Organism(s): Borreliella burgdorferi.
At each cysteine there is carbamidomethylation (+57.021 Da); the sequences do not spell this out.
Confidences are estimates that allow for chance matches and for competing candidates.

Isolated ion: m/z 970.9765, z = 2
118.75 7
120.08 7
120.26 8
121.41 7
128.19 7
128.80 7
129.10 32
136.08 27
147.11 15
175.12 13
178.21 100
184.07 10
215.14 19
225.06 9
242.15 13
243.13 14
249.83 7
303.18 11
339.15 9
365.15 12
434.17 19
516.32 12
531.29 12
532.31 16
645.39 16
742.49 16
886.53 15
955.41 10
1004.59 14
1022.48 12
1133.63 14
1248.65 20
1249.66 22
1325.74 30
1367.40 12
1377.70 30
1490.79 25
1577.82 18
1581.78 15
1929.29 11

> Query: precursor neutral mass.
(m/z − 1.00728) × 2 = 1939.938 Da.

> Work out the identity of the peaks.
175.12  y1 +R
516.32  y4 +VNK
742.49  y6 +II
1004.59  y8 +FD
1133.63  y9 +E
1248.65  y10 +D
1377.70  y11 +E
1490.79  y12 +L
1577.82  y13 +S
120.08  F immonium
136.08  Y immonium
1249.66  y10 isotope

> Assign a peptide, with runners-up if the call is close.
[+42.0106]-SAYSLEDEFDIIVNKR [90%]

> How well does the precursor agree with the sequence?
Taking 970.9836 as the calculated m/z, the error equals -7.4 ppm.

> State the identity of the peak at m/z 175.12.
That's y1 at m/z 175.12, in other words the last residue (R), charge 1+.

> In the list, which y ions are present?
y1, y4, y6, y8, y9, y10, y11, y12 and y13.